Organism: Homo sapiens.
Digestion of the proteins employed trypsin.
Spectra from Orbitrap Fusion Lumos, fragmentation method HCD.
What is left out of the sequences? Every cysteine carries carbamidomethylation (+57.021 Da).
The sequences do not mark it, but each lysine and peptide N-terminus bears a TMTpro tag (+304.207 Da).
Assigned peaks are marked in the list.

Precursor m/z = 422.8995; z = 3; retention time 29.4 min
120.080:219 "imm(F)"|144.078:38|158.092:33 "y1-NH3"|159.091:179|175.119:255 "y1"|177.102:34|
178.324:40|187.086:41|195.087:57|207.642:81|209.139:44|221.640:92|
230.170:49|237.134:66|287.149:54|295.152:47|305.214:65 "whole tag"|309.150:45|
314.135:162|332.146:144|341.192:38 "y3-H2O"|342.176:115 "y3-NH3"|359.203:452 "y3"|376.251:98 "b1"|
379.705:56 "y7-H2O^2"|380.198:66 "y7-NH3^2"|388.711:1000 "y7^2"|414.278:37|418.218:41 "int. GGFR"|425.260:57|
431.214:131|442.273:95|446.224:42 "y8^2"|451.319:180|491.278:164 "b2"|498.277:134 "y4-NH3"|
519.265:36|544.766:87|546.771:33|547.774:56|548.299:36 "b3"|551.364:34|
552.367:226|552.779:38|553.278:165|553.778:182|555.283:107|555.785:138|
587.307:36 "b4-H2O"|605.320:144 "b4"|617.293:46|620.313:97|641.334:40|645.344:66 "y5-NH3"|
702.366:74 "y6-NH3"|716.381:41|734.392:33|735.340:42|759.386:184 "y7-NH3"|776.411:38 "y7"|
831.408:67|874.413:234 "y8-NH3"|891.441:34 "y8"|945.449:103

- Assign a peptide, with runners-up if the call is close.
  ADGGFRPSR
ID confidence: 99%